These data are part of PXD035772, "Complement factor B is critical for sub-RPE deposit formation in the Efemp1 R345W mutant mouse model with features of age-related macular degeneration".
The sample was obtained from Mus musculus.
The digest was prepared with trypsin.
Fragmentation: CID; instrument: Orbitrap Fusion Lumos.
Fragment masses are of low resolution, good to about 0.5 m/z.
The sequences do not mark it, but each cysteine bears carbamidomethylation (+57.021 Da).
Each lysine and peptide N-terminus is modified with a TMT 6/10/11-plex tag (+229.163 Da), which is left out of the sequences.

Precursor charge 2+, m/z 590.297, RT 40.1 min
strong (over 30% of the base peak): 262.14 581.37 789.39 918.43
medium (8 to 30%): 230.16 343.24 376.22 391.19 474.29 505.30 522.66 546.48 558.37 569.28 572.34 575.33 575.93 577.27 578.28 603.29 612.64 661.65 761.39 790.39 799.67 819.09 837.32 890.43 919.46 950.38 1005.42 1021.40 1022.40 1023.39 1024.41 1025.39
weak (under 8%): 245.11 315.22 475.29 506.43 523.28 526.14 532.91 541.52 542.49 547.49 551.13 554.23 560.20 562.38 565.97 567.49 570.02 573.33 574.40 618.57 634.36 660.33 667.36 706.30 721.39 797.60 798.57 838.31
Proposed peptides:
1) LMEGEESR	0.99
Mods: only the fixed ones; Calculated monoisotopic mass: 1178.5804 Da; Backbone bonds with an ion: 7 of 7
Explained peaks:
- y(2)-NH3, 245.11
- y(2), 262.14
- a(1), 315.22
- b(1), 343.24
- y(3), 391.19
- b(2), 474.29
- b(2) isotope, 475.29
- y(5)-NH3, 560.20
- a(3), 575.33
- y(5), 577.27
- y(5) isotope, 578.28
- parent-H2O 2+, 581.37
- b(3), 603.29
- b(4), 660.33
- y(6), 706.30
- a(5), 761.39
- b(5), 789.39
- b(5) isotope, 790.39
- y(7), 837.32
- y(7) isotope, 838.31
- a(6), 890.43
- b(6), 918.43
- b(6) isotope, 919.46
- b(7), 1005.42